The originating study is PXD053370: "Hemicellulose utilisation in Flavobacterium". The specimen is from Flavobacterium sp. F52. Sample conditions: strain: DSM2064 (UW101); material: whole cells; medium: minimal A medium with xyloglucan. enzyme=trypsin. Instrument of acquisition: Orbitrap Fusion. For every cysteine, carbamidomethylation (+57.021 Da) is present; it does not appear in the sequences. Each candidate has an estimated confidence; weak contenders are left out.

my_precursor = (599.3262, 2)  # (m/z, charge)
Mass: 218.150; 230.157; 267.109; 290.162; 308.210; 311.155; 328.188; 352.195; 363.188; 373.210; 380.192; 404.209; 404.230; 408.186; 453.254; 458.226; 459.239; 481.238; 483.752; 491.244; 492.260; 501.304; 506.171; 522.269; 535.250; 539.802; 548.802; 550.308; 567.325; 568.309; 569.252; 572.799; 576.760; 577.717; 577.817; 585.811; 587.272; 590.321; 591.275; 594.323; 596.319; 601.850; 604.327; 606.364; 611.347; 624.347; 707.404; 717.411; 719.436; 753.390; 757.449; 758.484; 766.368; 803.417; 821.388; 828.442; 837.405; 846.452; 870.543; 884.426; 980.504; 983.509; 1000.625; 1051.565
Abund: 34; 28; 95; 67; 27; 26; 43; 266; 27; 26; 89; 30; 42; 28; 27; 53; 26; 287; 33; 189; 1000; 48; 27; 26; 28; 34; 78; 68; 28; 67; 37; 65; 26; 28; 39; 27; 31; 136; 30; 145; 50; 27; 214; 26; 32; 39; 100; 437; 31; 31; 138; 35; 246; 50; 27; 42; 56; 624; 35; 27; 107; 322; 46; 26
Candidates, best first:
  TIHELISADAK - 0.99
Mods: none
Molecular formula: C52H88N14O18
Precursor error: -1.9 ppm
Explained intensity: 69%
Bonds covered: 8 of 10
Measured neutral mass: 1196.638 Da
Order taken from the database: A8-D9, A10-K11
Fragment assignments:
ion	m/z
y2	218.150
int(HE)	267.109
b3	352.195
int(IHE)	380.192
y4	404.209
b4	481.238
y9-NH3++	483.752
y5	491.244
y9++	492.260
y10-H2O++	539.802
y10++	548.802
precursor-H2O++	590.321
b5	594.323
y6	604.327
b6	707.404
y7	717.411
y8-H2O	828.442
y8	846.452
b9	980.504
y9	983.509